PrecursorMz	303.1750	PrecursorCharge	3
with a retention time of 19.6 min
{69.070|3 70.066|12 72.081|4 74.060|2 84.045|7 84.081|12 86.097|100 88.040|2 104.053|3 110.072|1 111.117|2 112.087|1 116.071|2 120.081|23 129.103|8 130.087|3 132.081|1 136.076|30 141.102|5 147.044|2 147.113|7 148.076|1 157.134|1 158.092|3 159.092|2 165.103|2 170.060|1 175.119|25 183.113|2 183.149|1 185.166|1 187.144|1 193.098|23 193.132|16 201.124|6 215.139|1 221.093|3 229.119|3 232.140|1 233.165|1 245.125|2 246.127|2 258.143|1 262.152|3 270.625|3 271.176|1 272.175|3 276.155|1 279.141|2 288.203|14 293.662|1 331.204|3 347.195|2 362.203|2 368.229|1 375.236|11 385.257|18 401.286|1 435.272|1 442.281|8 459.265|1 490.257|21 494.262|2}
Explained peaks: imm L/I = 86.10 | y1 = 175.12 | imm F = 120.08 | y2 = 288.20 | imm K-17 = 84.08 | imm Q-17 = 84.05 | y1-17 = 158.09 | imm T = 74.06 | imm D = 88.04 | y2-17 = 271.18 | y3 = 435.27 | imm R-17 = 112.09
First choice: KTDQFLR 85%
Mods: none
Matched intensity: 45%
Bond coverage: 3 of 6
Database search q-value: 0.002
Organism: Mus musculus

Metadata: Organism of origin: Mus musculus. Recorded for this sample: material: brain tryptic digest; dose: 100 ng peptide injected. Protease for the digest: trypsin. For these measurements the instrument was Q Exactive and fragmentation was done by HCD.